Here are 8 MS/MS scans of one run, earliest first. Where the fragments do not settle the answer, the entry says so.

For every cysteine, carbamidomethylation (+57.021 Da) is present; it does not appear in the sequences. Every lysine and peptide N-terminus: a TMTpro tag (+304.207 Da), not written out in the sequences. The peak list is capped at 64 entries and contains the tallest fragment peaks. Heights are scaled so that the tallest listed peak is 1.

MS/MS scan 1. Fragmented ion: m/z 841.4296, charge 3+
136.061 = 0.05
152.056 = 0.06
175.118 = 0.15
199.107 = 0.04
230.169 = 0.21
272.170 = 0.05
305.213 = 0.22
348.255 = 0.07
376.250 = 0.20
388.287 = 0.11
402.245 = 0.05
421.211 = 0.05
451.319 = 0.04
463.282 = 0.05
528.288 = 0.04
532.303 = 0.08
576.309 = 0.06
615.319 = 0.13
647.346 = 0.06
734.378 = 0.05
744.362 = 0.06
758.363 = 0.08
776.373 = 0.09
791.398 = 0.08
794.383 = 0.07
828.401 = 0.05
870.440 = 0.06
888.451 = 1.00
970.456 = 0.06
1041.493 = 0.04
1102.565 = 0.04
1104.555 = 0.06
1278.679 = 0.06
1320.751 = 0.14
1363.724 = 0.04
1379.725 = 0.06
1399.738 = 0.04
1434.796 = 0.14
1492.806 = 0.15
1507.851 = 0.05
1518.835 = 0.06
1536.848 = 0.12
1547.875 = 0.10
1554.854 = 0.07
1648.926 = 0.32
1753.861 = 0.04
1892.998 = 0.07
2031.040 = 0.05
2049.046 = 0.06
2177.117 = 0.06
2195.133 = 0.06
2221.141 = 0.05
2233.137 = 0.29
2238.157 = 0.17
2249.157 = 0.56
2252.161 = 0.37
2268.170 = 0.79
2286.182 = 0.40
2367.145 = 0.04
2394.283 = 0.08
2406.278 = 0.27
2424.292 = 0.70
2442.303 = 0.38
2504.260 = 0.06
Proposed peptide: ASS[Phospho]EDTLNKPGSASSGVAR [80%]; or ASSEDT[Phospho]LNKPGSASSGVAR [20%]
Precursor neutral mass: 2521.267 Da
Labelled peaks, assuming the first: 175.118 is y1 +R; 402.245 is y4 +GVA; 576.309 is y6 +SS; 647.346 is y7 +A; 734.378 is y8 +S; 791.398 is y9 +G; 888.451 is y10 +P; 1320.751 is y11 +K; 1434.796 is y12 +N; 1547.875 is y13 +L; 1648.926 is y14 +T; 1892.998 is y16 +ED; 376.250 is b1 +A; 463.282 is b2 +S; 870.440 is y10-H2O; 2049.046 is y18-H3PO4; 532.303 is b3-H3PO4; 776.373 is b5-H3PO4; 1104.555 is b8-H3PO4; 1536.848 is b9-H3PO4; 348.255 is a1; 305.213 is whole tag

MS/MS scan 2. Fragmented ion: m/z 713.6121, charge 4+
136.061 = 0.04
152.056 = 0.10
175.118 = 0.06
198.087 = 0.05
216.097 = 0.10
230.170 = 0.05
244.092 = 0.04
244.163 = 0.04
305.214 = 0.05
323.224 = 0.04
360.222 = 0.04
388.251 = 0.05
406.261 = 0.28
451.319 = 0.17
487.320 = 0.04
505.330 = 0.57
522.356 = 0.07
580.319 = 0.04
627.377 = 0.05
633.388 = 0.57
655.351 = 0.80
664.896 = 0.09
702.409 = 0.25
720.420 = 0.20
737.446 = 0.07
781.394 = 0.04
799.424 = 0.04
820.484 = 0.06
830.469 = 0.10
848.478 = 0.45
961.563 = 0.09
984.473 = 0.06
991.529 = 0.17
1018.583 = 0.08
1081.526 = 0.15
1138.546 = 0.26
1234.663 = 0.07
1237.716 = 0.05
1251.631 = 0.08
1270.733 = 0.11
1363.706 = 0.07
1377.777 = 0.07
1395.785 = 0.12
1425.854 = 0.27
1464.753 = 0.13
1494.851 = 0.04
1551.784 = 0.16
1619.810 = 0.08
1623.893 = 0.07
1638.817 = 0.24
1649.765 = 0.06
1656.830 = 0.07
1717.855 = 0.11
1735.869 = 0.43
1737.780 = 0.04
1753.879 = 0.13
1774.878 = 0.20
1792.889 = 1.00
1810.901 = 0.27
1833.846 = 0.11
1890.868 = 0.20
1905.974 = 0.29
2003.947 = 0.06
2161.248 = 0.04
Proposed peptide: TVQSQIGPSSTESRPLGS[Phospho]PPNATR [98%]
Bonds covered: 10 of 23
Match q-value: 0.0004
Precursor neutral mass: 2850.419 Da
Order not fixed by the main ion series: P8-S9, S10-S18, P19-T23
Labelled peaks: 175.118 is y1 +R; 655.351 is y6; 1649.765 is y15; 1833.846 is y17 +PS; 1890.868 is y18 +G; 2003.947 is y19 +I; 406.261 is b1 +T; 505.330 is b2 +V; 633.388 is b3 +Q; 720.420 is b4 +S; 848.478 is b5 +Q; 961.563 is b6 +I; 1018.583 is b7 +G; 781.394 is y8-H3PO4; 991.529 is y10-H3PO4; 1234.663 is y12-H3PO4; 1363.706 is y13-H3PO4; 1464.753 is y14-H3PO4; 1551.784 is y15-H3PO4; 1638.817 is y16-H3PO4; 1735.869 is y17-H3PO4; 1792.889 is y18-H3PO4; 1905.974 is y19-H3PO4; 487.320 is b2-H2O; 702.409 is b4-H2O; 830.469 is b5-H2O; 820.484 is a5; 198.087 is internal QS-H2O; 216.097 is internal QS; 305.214 is whole tag

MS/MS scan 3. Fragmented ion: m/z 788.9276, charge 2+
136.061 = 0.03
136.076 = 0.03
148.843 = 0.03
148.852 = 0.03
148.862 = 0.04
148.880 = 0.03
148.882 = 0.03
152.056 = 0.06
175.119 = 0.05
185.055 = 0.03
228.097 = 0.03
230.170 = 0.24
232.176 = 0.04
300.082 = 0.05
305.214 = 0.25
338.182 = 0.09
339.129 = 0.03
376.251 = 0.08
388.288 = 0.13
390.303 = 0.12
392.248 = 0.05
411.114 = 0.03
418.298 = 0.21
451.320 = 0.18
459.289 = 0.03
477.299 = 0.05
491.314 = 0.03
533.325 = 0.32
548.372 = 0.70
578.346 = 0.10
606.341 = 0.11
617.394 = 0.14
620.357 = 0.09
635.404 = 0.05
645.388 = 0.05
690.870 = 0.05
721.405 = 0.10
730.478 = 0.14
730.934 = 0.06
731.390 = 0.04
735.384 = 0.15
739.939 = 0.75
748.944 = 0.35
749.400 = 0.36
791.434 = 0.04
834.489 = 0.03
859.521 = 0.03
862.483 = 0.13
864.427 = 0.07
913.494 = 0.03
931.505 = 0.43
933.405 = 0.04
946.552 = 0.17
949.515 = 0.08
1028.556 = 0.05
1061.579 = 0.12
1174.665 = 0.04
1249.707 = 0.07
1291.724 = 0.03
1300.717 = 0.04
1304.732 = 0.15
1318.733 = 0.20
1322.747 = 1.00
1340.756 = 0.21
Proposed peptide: IDSEIS[Phospho]PK [99%]
Bonds covered: 7 of 7
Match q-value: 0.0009
Precursor neutral mass: 1575.841 Da
Order not fixed by the main ion series: none
Labelled peaks: 451.320 is y1 +K; 548.372 is y2 +P; 418.298 is b1 +I; 533.325 is b2 +D; 620.357 is b3 +S; 749.400 is b4 +E; 862.483 is b5 +I; 617.394 is y3-H3PO4; 730.478 is y4-H3PO4; 859.521 is y5-H3PO4; 946.552 is y6-H3PO4; 1061.579 is y7-H3PO4; 731.390 is b4-H2O; 931.505 is b6-H3PO4; 1028.556 is b7-H3PO4; 390.303 is a1; 721.405 is a4; 834.489 is a5; 739.939 is p-H3PO4++; 305.214 is whole tag

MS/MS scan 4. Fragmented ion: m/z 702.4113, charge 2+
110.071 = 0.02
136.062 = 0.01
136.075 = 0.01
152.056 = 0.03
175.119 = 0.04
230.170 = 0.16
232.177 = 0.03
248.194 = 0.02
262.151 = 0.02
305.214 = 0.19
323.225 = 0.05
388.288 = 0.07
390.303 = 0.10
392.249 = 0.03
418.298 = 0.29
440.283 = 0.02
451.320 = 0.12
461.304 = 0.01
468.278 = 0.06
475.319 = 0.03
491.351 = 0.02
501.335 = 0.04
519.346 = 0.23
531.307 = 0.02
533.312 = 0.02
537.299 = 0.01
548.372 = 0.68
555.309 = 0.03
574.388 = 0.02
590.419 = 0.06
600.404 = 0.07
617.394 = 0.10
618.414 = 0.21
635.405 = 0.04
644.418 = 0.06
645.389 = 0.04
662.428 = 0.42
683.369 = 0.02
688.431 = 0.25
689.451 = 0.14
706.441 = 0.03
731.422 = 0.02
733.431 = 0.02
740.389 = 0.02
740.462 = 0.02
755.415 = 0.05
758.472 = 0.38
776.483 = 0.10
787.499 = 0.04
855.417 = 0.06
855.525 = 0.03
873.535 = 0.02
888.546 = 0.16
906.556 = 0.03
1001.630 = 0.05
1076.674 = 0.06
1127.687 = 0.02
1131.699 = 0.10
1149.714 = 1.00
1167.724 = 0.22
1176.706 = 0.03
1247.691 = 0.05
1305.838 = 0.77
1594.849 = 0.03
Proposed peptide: LTVAS[Phospho]PK [99%]
Bonds covered: 6 of 6
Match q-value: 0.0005
Precursor neutral mass: 1402.808 Da
Order not fixed by the main ion series: none
Labelled peaks: 451.320 is y1 +K; 548.372 is y2 +P; 418.298 is b1 +L; 519.346 is b2 +T; 618.414 is b3 +V; 689.451 is b4 +A; 617.394 is y3-H3PO4; 688.431 is y4-H3PO4; 787.499 is y5-H3PO4; 888.546 is y6-H3PO4; 501.335 is b2-H2O; 600.404 is b3-H2O; 758.472 is b5-H3PO4; 855.525 is b6-H3PO4; 390.303 is a1; 491.351 is a2; 590.419 is a3; 305.214 is whole tag

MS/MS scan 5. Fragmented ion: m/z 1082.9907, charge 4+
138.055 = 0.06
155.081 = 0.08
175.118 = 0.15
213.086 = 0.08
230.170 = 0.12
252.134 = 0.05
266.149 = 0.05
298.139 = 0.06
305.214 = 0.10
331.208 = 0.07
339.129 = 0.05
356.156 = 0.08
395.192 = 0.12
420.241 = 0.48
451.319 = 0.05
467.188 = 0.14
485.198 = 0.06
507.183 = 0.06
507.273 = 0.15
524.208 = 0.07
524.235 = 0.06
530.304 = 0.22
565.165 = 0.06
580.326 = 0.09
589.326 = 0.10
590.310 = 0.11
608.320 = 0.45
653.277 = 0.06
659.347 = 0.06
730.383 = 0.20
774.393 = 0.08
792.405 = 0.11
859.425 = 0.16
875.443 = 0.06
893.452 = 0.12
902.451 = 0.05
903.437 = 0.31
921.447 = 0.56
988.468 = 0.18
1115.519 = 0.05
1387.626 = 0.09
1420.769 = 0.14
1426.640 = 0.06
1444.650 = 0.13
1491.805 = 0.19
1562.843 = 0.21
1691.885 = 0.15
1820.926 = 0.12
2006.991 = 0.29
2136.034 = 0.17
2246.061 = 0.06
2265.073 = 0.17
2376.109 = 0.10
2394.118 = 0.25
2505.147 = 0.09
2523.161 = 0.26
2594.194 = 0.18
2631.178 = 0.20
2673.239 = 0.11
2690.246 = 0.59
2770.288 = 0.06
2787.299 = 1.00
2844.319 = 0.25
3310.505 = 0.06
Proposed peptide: NSTPSEPDS[Phospho]GQGPPAEEEEGEEEAAKEEAEAQGVR [95%]
Bonds covered: 18 of 34
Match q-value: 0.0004
Precursor neutral mass: 4327.934 Da
Order not fixed by the main ion series: N1-P14, G20-E21, A31-Q32, G33-V34
Labelled peaks: 175.118 is y1 +R; 331.208 is y3 +GV; 530.304 is y5 +AQ; 659.347 is y6 +E; 730.383 is y7 +A; 859.425 is y8 +E; 988.468 is y9 +E; 1420.769 is y10 +K; 1491.805 is y11 +A; 1562.843 is y12 +A; 1691.885 is y13 +E; 1820.926 is y14 +E; 2006.991 is y16 +GE; 2136.034 is y17 +E; 2265.073 is y18 +E; 2394.118 is y19 +E; 2523.161 is y20 +E; 2594.194 is y21 +A; 2376.109 is y19-H2O; 2505.147 is y20-H2O; 2673.239 is y22-H2O; 2770.288 is y23-H2O; 589.326 is b3-H2O; 590.310 is b3-NH3; 774.393 is b5-NH3; 902.451 is b6-H2O; 903.437 is b6-NH3; 1115.519 is b8-NH3; 155.081 is internal GP; 213.086 is internal PD; 252.134 is internal GPP; 266.149 is internal PPA; 298.139 is internal PAE; 395.192 is internal PPAE; 524.235 is internal PPAEE; 565.165 is internal PDS[Phospho]GQ; 653.277 is internal PPAEEE; 305.214 is whole tag

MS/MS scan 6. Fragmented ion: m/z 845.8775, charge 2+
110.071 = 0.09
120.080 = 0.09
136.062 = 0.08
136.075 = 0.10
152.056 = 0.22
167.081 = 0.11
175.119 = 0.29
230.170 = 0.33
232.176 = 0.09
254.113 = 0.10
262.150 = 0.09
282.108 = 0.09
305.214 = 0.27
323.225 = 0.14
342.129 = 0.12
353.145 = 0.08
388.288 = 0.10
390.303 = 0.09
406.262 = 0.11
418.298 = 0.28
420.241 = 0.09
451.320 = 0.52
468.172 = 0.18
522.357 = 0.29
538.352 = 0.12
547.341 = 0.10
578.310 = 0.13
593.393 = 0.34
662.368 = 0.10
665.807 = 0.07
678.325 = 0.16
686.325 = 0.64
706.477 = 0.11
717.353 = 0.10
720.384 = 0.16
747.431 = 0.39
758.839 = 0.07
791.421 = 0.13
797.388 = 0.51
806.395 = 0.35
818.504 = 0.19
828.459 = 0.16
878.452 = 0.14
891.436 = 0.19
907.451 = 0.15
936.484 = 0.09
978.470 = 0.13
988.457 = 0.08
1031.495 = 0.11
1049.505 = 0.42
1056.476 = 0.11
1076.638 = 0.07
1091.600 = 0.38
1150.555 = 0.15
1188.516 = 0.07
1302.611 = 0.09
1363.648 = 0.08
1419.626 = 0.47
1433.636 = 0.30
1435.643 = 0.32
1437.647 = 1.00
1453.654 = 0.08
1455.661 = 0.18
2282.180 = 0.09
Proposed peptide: TMSVS[Phospho]DFNYSR [50%]; or TMS[Phospho]VSDFNYSR [40%]
Precursor neutral mass: 1689.740 Da
Labelled peaks, assuming the first: 175.119 is y1 +R; 262.150 is y2 +S; 686.325 is y5 +FNY; 406.262 is b1 +T; 1056.476 is y9-H3PO4; 907.451 is b6-H3PO4; 120.080 is F immonium; 136.075 is Y immonium; 305.214 is whole tag

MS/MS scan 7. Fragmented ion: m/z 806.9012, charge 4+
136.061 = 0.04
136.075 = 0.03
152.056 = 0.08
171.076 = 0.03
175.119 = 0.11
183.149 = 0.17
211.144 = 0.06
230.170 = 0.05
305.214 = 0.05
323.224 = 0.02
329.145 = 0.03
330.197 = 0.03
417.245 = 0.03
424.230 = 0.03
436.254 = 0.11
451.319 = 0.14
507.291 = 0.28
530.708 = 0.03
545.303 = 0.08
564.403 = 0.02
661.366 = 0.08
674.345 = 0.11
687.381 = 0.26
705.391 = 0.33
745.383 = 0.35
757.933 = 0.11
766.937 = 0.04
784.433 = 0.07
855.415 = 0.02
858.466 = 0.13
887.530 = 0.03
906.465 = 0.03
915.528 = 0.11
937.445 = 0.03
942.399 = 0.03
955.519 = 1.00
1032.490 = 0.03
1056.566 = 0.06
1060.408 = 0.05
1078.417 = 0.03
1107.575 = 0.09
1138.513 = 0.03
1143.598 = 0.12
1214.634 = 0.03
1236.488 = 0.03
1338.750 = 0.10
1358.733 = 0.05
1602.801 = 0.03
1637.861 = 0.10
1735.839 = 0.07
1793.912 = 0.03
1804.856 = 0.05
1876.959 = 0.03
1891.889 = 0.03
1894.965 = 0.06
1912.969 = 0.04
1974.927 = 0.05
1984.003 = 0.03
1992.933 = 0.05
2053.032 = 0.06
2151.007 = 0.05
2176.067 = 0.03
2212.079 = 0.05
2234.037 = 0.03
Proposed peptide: MAPTPIPTRS[Phospho]PSDSSTASTPIAEQIER [80%]; or MAPTPIPT[Phospho]RSPSDSSTASTPIAEQIER [15%]
Precursor neutral mass: 3223.576 Da
Labelled peaks, assuming the first: 175.119 is y1 +R; 417.245 is y3 +IE; 545.303 is y4 +Q; 674.345 is y5 +E; 745.383 is y6 +A; 858.466 is y7 +I; 955.519 is y8 +P; 1056.566 is y9 +T; 1143.598 is y10 +S; 1214.634 is y11 +A; 436.254 is b1 +M; 507.291 is b2 +A; 705.391 is b4 +PT; 915.528 is b6 +PI; 1735.839 is b13; 2212.079 is y21-H3PO4; 687.381 is b4-H2O; 784.433 is b5-H2O; 1338.750 is b10-H3PO4; 1602.801 is b12-H2O; 1637.861 is b13-H3PO4; 1804.856 is b14-H2O; 1891.889 is b15-H2O; 906.465 is b15-H3PO4++; 1912.969 is b16-H3PO4; 1992.933 is b16-H2O; 1984.003 is b17-H3PO4; 1032.490 is b17-H2O++; 2151.007 is b18-H2O; 887.530 is a6; 183.149 is internal PI-CO; 211.144 is internal PI; 329.145 is internal AEQ; 305.214 is whole tag

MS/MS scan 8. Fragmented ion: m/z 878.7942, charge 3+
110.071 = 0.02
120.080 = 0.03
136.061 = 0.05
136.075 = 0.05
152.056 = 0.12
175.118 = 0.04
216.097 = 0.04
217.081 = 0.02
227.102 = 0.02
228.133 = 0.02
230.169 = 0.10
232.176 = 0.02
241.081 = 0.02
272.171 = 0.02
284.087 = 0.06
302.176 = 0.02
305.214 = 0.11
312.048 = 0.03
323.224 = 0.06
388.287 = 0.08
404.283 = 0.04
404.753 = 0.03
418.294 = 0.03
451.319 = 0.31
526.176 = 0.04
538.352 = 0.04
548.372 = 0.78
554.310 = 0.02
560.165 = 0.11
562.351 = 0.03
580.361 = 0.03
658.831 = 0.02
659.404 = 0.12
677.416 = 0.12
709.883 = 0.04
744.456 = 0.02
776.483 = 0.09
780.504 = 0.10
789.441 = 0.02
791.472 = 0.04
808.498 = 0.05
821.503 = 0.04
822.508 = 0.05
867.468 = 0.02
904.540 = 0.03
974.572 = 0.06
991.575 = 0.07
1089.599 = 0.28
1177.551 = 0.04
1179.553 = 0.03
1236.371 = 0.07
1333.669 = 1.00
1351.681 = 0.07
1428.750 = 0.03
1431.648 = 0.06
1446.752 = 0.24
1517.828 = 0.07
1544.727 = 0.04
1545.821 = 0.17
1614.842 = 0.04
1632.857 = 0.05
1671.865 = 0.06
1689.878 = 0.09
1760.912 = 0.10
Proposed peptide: RVTFPS[Phospho]DEDIVSGAVEPK [99%]
Bonds covered: 9 of 17
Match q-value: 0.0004
Precursor neutral mass: 2633.361 Da
Order not fixed by the main ion series: R1-F4, P5-D9, G13-A14
Labelled peaks: 451.319 is y1 +K; 548.372 is y2 +P; 677.416 is y3 +E; 776.483 is y4 +V; 904.540 is y6 +GA; 991.575 is y7 +S; 808.498 is b4; 404.753 is b4++; 1431.648 is b9; 1544.727 is b10 +I; 659.404 is y3-H2O; 791.472 is b4-NH3; 974.572 is b6-H3PO4; 1089.599 is b7-H3PO4; 1333.669 is b9-H3PO4; 1446.752 is b10-H3PO4; 1545.821 is b11-H3PO4; 1632.857 is b12-H3PO4; 1689.878 is b13-H3PO4; 1760.912 is b14-H3PO4; 780.504 is a4; 216.097 is internal SGA; 227.102 is internal EP; 228.133 is internal GAV; 120.080 is F immonium; 305.214 is whole tag

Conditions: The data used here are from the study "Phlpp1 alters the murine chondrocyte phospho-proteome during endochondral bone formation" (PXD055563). Material from Mus musculus was analysed. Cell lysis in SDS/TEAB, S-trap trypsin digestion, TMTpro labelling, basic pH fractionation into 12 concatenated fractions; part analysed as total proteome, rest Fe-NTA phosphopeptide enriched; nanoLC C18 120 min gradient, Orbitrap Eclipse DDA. Experimental condition: material: chondrocytes; extract: phosphopeptide enriched (Fe-NTA); fraction: 07. The digest was prepared with trypsin.